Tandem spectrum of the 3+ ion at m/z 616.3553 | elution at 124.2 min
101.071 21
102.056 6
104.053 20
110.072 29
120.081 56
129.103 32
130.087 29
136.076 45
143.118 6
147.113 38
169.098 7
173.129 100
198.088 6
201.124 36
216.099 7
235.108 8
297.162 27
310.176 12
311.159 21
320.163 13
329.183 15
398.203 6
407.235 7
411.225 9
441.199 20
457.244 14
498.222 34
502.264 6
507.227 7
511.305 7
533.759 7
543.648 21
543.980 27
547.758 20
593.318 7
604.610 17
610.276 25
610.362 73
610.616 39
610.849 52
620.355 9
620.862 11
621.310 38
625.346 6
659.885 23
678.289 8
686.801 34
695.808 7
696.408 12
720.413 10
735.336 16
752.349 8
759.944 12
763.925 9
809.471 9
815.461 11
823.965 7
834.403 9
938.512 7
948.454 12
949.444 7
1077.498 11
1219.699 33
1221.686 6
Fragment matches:
147.113  y1
511.305  y4
625.346  y5
809.471  y7
938.512  y8
1219.699  y11
659.885  y12++
759.944  y14++
823.965  y15++
201.124  b2
329.183  b3
129.103  y1-H2O
130.087  y1-NH3
815.461  y15-NH3++
398.203  b4-H2O
763.925  b15-H2O++
173.129  a2
610.362  p-H2O+++
411.225  internal-PALE
101.071  Imm-Q
102.056  Imm-E
110.072  Imm-H
Proposed peptides: {"SIQSIVPALEIANAHRK": 0.99}
Theoretical neutral mass: 1846.0425 Da; Precursor mass error: +0.9 ppm; Bond coverage: 9 of 16; Neutral mass: 1846.044 Da; Residues whose order the peaks leave open: S1-I2, S4-I5, P7-L9, I11-A12, A14-R16

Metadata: In terms of species, the sample is from Homo sapiens. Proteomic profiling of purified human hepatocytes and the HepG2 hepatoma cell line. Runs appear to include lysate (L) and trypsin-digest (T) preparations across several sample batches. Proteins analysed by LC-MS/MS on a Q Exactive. The sample: method: Q Exactive, LC-MS/MS. Fragmentation was carried out by HCD.